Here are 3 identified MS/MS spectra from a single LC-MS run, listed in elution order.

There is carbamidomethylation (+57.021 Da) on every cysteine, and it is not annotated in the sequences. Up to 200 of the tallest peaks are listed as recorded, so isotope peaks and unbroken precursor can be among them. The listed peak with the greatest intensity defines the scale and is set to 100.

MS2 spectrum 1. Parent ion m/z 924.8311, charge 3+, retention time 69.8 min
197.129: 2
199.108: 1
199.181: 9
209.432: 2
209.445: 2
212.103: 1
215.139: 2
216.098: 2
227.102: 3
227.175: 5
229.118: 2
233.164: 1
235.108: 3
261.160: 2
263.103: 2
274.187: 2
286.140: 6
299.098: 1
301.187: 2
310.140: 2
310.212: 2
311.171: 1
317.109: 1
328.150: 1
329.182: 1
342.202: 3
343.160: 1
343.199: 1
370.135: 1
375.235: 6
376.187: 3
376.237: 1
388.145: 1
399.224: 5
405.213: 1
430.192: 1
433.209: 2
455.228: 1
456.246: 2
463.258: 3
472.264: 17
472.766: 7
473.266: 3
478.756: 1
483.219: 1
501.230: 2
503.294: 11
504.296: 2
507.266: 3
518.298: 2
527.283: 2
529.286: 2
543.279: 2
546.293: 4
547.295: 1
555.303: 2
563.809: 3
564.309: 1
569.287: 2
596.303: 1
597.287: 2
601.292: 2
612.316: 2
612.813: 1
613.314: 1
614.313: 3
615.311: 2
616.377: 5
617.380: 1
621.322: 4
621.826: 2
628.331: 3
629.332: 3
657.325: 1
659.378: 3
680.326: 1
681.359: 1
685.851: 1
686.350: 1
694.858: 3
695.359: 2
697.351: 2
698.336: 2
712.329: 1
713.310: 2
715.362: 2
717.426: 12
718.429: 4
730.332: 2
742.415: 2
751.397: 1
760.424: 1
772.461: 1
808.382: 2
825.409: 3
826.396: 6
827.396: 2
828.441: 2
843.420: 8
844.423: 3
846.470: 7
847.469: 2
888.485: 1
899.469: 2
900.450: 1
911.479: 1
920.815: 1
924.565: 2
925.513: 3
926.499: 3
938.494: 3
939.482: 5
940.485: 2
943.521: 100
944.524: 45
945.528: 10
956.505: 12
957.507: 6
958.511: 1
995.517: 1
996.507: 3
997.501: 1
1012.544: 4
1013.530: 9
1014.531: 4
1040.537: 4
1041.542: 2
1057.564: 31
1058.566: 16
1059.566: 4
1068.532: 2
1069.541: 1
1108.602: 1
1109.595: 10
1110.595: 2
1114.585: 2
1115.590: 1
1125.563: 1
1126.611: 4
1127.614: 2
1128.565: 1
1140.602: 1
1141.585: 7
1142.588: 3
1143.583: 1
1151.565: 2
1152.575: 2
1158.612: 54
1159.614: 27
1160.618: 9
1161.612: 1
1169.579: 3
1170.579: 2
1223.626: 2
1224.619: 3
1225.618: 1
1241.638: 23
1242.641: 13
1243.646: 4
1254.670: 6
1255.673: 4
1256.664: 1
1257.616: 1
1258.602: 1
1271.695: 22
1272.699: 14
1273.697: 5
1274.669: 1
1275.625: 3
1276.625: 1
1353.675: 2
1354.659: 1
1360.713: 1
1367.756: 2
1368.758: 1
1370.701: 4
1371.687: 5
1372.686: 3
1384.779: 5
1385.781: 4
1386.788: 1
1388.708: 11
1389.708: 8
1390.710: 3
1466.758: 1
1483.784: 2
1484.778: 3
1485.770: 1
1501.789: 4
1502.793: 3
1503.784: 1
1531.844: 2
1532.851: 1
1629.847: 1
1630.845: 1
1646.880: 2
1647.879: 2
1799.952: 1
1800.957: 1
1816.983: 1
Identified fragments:
- 274.187: y2 +VR
- 375.235: y3 +T
- 503.294: y4 +Q
- 616.377: y5 +L
- 717.426: y6 +T
- 846.470: y7 +E
- 943.521: y8 +P
- 472.264: y8(2+)
- 1057.564: y9 +N
- 529.286: y9(2+)
- 1158.612: y10 +T
- 1271.695: y11 +I
- 1384.779: y12 +L
- 1531.844: y13 +F
- 1646.880: y14 +D
- 1816.983: y16 +GL
- 227.175: b2 +IL
- 342.202: b3 +D
- 456.246: b4 +N
- 543.279: b5 +S
- 614.313: b6 +A
- 715.362: b7 +T
- 843.420: b8 +Q
- 956.505: b9 +L
- 1013.530: b10 +G
- 1126.611: b11 +L
- 1241.638: b12 +D
- 1388.708: b13 +F
- 1501.789: b14 +L
- 926.499: y8-NH3
- 463.258: y8-H2O(2+)
- 1040.537: y9-NH3
- 1140.602: y10-H2O
- 1141.585: y10-NH3
- 1254.670: y11-NH3
- 1367.756: y12-NH3
- 1629.847: y14-NH3
- 1799.952: y16-NH3
- 596.303: b6-H2O
- 597.287: b6-NH3
- 697.351: b7-H2O
- 698.336: b7-NH3
- 825.409: b8-H2O
- 826.396: b8-NH3
- 938.494: b9-H2O
- 939.482: b9-NH3
- 995.517: b10-H2O
- 996.507: b10-NH3
- 1108.602: b11-H2O
- 1223.626: b12-H2O
- 1224.619: b12-NH3
- 1370.701: b13-H2O
- 1371.687: b13-NH3
- 1483.784: b14-H2O
- 199.181: a2
- 1360.713: a13
- 197.129: internal IT-H2O
- 199.108: internal PE-CO
- 212.103: internal NP
- 215.139: internal IT
- 216.098: internal TN
- 227.102: internal PE
- 229.118: internal LD
- 233.164: internal FL-CO
- 235.108: internal DF-CO
- 261.160: internal FL
- 263.103: internal DF
- 286.140: internal GLD
- 299.098: internal DNS-H2O
- 310.140: internal PET-H2O
- 311.171: internal ITN-H2O
- 317.109: internal DNS
- 328.150: internal PET
- 329.182: internal ITN
- 343.160: internal LDN
- 343.199: internal TQL
- 376.187: internal LDF
- 388.145: internal DNSA
- 399.224: internal LGLD
- 430.192: internal LDNS
- 433.209: internal GLDF
- 376.237: y3 13C
- 472.766: y8(2+) 13C
- 473.266: y8(2+) 13C2
- 504.296: y4 13C
- 615.311: b6 13C
- 617.380: y5 13C
- 718.429: y6 13C
- 827.396: b8-NH3 13C
- 844.423: b8 13C
- 847.469: y7 13C
- 940.485: b9-NH3 13C
- 944.524: y8 13C
- 945.528: y8 13C2
- 957.507: b9 13C
- 958.511: b9 13C2
- 997.501: b10-NH3 13C
- 1014.531: b10 13C
- 1041.542: y9-NH3 13C
- 1058.566: y9 13C
- 1059.566: y9 13C2
- 1127.614: b11 13C
- 1142.588: y10-NH3 13C
- 1143.583: y10-NH3 13C2
- 1159.614: y10 13C
- 1160.618: y10 13C2
- 1161.612: y10 13C3
- 1225.618: b12-NH3 13C
- 1242.641: b12 13C
- 1243.646: b12 13C2
- 1255.673: y11-NH3 13C
- 1272.699: y11 13C
- 1273.697: y11 13C2
- 1368.758: y12-NH3 13C
- 1372.686: b13-NH3 13C
- 1385.781: y12 13C
- 1386.788: y12 13C2
- 1389.708: b13 13C
- 1390.710: b13 13C2
- 1484.778: b14-H2O 13C
- 1485.770: b14-H2O 13C2
- 1502.793: b14 13C
- 1503.784: b14 13C2
- 1532.851: y13 13C
- 1630.845: y14-NH3 13C
- 1647.879: y14 13C
- 1800.957: y16-NH3 13C
Assignment: ILDNSATQLGLDFLITNPETLQTVR
How sure: high
Calculated mass: 2771.4705 Da

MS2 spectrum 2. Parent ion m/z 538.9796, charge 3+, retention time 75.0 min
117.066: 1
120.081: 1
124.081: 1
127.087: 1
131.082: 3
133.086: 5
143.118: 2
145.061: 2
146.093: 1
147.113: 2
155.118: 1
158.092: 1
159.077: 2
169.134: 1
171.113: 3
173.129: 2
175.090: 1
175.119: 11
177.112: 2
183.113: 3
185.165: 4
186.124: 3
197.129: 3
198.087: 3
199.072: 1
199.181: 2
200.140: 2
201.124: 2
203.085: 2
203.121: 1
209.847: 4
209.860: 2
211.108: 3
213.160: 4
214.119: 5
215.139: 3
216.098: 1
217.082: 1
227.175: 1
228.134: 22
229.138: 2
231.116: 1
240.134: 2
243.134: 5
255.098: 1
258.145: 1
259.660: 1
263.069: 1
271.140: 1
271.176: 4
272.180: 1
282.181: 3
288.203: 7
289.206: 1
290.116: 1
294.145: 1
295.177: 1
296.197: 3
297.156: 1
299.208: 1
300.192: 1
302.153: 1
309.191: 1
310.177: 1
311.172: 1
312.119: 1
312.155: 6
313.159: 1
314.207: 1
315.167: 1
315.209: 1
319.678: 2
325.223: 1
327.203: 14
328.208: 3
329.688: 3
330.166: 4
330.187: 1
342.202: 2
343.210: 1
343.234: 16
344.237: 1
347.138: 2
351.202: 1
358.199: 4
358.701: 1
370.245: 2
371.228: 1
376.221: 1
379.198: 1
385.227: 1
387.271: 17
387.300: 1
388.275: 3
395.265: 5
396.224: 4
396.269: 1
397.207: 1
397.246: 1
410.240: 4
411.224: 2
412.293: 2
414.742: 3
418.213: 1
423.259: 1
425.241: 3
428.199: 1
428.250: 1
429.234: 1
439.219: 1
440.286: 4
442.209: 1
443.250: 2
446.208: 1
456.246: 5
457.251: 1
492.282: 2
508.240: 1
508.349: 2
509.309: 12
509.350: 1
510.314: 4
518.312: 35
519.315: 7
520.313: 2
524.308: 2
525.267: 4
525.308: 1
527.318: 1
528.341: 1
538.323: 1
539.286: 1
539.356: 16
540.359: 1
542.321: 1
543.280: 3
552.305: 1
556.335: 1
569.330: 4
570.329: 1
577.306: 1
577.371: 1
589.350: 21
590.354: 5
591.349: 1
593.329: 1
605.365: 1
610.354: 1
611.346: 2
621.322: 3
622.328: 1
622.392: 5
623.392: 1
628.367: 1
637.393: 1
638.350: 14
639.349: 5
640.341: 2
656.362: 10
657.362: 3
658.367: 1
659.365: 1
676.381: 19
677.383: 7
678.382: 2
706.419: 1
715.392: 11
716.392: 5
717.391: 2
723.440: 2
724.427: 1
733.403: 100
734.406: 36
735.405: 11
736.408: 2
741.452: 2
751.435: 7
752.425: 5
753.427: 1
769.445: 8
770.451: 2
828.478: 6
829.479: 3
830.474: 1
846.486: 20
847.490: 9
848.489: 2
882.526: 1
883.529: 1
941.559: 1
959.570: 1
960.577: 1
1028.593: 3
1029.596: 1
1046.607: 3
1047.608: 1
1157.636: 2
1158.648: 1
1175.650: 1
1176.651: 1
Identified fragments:
- 175.119: y1 +R
- 288.203: y2 +L
- 387.271: y3 +V
- 518.312: y4 +M
- 259.660: y4(2+)
- 589.350: y5 +A
- 295.177: y5(2+)
- 676.381: y6 +S
- 733.403: y7 +G
- 846.486: y8 +L
- 959.570: y9 +L
- 1046.607: y10 +S
- 1175.650: y11 +E
- 228.134: b2 +IN
- 327.203: b3 +V
- 440.286: b4 +L
- 569.330: b5 +E
- 656.362: b6 +S
- 769.445: b7 +L
- 882.526: b8 +L
- 158.092: y1-NH3
- 271.176: y2-NH3
- 370.245: y3-NH3
- 329.688: y6-H2O(2+)
- 715.392: y7-H2O
- 358.199: y7-H2O(2+)
- 828.478: y8-H2O
- 414.742: y8-H2O(2+)
- 941.559: y9-H2O
- 1028.593: y10-H2O
- 1157.636: y11-H2O
- 211.108: b2-NH3
- 309.191: b3-H2O
- 310.177: b3-NH3
- 423.259: b4-NH3
- 552.305: b5-NH3
- 638.350: b6-H2O
- 752.425: b7-NH3
- 200.140: a2
- 299.208: a3
- 412.293: a4
- 628.367: a6
- 741.452: a7
- 117.066: internal GS-CO
- 131.082: internal SA-CO
- 143.118: internal LG-CO
- 145.061: internal GS
- 159.077: internal SA
- 171.113: internal LG
- 173.129: internal SL-CO
- 175.090: internal AM-CO
- 183.113: internal SL-H2O
- 185.165: internal VL-CO
- 186.124: internal NV-CO
- 198.087: internal GSA-H2O
- 199.072: internal ES-H2O
- 199.181: internal LL-CO
- 201.124: internal SL
- 203.085: internal AM
- 203.121: internal MV-CO
- 213.160: internal VL
- 214.119: internal NV
- 215.139: internal LE-CO
- 216.098: internal GSA
- 217.082: internal ES
- 227.175: internal LL
- 231.116: internal MV
- 240.134: internal LGS-H2O
- 243.134: internal LE
- 258.145: internal LGS
- 290.116: internal SAM
- 296.197: internal SLL-H2O
- 302.153: internal AMV
- 312.155: internal LES-H2O
- 314.207: internal SLL
- 330.166: internal LES
- 342.202: internal VLE
- 347.138: internal GSAM
- 371.228: internal SLLG
- 429.234: internal VLES
- 443.250: internal LESL
- 456.246: internal NVLE
- 229.138: b2 13C
- 272.180: y2-NH3 13C
- 289.206: y2 13C
- 313.159: internal LES-H2O 13C
- 315.209: internal SLL 13C
- 328.208: b3 13C
- 330.187: y6-H2O(2+) 13C
- 358.701: y7-H2O(2+) 13C
- 388.275: y3 13C
- 457.251: internal NVLE 13C
- 519.315: y4 13C
- 520.313: y4 13C2
- 570.329: b5 13C
- 590.354: y5 13C
- 639.349: b6-H2O 13C
- 657.362: b6 13C
- 658.367: b6 13C2
- 677.383: y6 13C
- 678.382: y6 13C2
- 716.392: y7-H2O 13C
- 717.391: y7-H2O 13C2
- 734.406: y7 13C
- 735.405: y7 13C2
- 736.408: y7 13C3
- 753.427: b7-NH3 13C
- 770.451: b7 13C
- 829.479: y8-H2O 13C
- 847.490: y8 13C
- 848.489: y8 13C2
- 883.529: b8 13C
- 960.577: y9 13C
- 1029.596: y10-H2O 13C
- 1047.608: y10 13C
- 1158.648: y11-H2O 13C
- 1176.651: y11 13C
Assignment: INVLESLLGSAMVLR
How sure: high
Calculated mass: 1613.9175 Da

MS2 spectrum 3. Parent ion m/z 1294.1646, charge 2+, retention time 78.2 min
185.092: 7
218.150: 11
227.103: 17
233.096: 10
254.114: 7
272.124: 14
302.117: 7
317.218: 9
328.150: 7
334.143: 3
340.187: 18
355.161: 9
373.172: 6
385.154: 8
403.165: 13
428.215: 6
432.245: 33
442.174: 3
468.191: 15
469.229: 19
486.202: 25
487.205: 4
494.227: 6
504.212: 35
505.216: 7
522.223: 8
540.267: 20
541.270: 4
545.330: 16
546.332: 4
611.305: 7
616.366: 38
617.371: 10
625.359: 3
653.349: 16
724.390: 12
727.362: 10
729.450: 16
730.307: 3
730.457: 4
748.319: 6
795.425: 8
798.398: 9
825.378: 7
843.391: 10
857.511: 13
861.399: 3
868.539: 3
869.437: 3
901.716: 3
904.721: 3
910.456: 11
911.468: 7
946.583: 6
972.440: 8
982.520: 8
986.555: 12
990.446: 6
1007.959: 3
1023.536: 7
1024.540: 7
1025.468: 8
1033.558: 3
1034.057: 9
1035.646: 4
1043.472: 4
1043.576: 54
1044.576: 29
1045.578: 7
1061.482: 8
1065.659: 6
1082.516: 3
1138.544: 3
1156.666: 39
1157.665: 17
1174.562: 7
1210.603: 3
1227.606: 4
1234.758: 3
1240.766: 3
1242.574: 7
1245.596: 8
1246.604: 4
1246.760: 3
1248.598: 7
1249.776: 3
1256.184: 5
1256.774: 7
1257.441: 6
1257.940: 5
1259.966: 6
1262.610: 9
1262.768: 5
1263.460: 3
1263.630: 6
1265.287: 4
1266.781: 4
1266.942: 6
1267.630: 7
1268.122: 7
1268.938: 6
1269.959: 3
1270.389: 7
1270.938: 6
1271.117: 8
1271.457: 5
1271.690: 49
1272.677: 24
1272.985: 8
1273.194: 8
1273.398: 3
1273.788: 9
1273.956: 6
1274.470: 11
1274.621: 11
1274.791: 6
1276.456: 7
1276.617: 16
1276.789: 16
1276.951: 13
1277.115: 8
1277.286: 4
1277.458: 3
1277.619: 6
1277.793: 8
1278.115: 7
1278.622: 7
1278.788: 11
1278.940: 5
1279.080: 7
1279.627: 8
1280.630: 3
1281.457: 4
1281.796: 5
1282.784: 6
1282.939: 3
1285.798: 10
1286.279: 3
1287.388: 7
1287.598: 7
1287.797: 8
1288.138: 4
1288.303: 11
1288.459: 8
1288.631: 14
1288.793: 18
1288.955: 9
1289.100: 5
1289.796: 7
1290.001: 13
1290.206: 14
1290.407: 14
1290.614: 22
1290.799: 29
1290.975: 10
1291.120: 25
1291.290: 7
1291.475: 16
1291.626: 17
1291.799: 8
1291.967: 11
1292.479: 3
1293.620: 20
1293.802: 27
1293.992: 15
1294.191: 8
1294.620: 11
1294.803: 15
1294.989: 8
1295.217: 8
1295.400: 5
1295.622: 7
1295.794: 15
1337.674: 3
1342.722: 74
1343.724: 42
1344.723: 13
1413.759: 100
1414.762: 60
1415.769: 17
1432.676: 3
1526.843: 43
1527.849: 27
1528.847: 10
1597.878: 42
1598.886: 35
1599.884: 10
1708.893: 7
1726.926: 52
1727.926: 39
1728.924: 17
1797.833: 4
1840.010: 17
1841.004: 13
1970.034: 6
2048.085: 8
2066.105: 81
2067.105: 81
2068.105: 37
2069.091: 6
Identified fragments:
- 218.150: y2 +AK
- 317.218: y3 +V
- 432.245: y4 +D
- 545.330: y5 +I
- 616.366: y6 +A
- 729.450: y7 +I
- 857.511: y8 +Q
- 986.555: y9 +E
- 1043.576: y10 +G
- 1156.666: y11 +I
- 1271.690: y12 +D
- 1342.722: y13 +A
- 1413.759: y14 +A
- 1526.843: y15 +L
- 1597.878: y16 +A
- 1726.926: y17 +E
- 1840.010: y18 +I
- 2066.105: y20 +PE
- 1033.558: y20(2+)
- 233.096: b2 +MT
- 522.223: b5 +STT
- 748.319: b7 +PE
- 861.399: b8 +I
- 990.446: b9 +E
- 1061.482: b10 +A
- 1174.562: b11 +L
- 1245.596: b12 +A
- 2048.085: y20-H2O
- 302.117: b3-H2O
- 403.165: b4-H2O
- 504.212: b5-H2O
- 730.307: b7-H2O
- 843.391: b8-H2O
- 972.440: b9-H2O
- 1043.472: b10-H2O
- 494.227: a5
- 227.103: internal PE
- 328.150: internal TPE
- 340.187: internal PEI
- 428.215: internal IGEQ
- 469.229: internal PEIE
- 540.267: internal PEIEA
- 653.349: internal PEIEAL
- 505.216: b5-H2O 13C
- 541.270: internal PEIEA 13C
- 546.332: y5 13C
- 617.371: y6 13C
- 730.457: y7 13C
- 1044.576: y10 13C
- 1045.578: y10 13C2
- 1157.665: y11 13C
- 1246.604: b12 13C
- 1343.724: y13 13C
- 1344.723: y13 13C2
- 1414.762: y14 13C
- 1415.769: y14 13C2
- 1527.849: y15 13C
- 1528.847: y15 13C2
- 1598.886: y16 13C
- 1599.884: y16 13C2
- 1727.926: y17 13C
- 1728.924: y17 13C2
- 1841.004: y18 13C
- 2067.105: y20 13C
- 2068.105: y20 13C2
- 2069.091: y20 13C3
Assignment: MTSTTPEIEALAADIGEQIAIDVAK
How sure: high
Calculated mass: 2586.3098 Da

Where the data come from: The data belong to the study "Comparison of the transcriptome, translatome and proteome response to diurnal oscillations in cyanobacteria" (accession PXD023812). organism=Synechocystis sp. PCC 6803 substr. GT-I. Experimental condition: strain: PCC 6803 substrain GT-I; material: cells; medium: BG-11; setting: turbidostat photobioreactor, artificial day-night light regime, 7% CO2. Enzyme used for proteolysis: trypsin. For these measurements the instrument was Q Exactive HF and fragmentation was done by HCD.